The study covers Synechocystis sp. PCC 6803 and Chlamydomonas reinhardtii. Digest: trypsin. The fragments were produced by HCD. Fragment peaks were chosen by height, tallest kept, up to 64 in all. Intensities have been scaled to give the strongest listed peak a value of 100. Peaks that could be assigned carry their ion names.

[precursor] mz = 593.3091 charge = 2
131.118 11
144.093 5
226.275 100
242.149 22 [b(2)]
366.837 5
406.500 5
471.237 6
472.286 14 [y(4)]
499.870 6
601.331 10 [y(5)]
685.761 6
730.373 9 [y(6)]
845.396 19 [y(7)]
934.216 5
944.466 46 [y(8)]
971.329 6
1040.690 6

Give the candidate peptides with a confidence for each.
LQVDEEPSIR
Match confidence: high, 99%

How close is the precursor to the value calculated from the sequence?
Expected m/z 593.3091; deviation -0.1 ppm.

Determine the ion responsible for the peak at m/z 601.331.
m/z 601.331 is due to y(5), that is, the last 5 residues (EPSIR), charge 1+.